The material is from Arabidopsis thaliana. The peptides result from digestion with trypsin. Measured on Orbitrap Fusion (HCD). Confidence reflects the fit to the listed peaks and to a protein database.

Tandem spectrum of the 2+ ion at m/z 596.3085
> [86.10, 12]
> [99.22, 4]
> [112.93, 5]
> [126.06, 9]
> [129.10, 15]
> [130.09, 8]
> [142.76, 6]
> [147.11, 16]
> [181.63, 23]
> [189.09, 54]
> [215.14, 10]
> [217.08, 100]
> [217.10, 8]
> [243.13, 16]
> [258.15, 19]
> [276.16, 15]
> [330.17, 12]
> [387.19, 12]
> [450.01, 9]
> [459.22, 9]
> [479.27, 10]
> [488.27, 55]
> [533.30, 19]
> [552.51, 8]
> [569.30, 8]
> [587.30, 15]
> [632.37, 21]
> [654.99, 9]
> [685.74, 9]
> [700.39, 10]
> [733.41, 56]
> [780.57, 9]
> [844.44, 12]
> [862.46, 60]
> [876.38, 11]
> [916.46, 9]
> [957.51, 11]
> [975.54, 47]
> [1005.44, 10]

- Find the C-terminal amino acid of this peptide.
  K, that is, lysine.

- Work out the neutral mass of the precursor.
  The value is 1190.602 Da, the product of (m/z − 1.00728) and 2.

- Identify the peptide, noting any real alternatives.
  #1 SELETVKEEK (99%)

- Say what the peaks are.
  86.10 -> immonium L/I, 129.10 -> y1-H2O, 130.09 -> y1-NH3, 147.11 -> y1, 189.09 -> a2, 215.14 -> int EL-CO, 217.08 -> b2, 243.13 -> int EL, 258.15 -> y2-H2O, 276.16 -> y2, 330.17 -> b3, 387.19 -> y3-H2O, 459.22 -> b4, 479.27 -> y8-H2O^2+, 488.27 -> y8^2+, 533.30 -> y4, 587.30 -> prec-H2O^2+, 632.37 -> y5, 733.41 -> y6, 862.46 -> y7, 916.46 -> b8, 975.54 -> y8

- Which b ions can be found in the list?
  b2, b3, b4 and b8.

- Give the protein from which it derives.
  WEB family protein At5g16730, chloroplastic (At5g16730, Q9LFE4), residues 415 to 424; number of other genes with the same peptide: 2.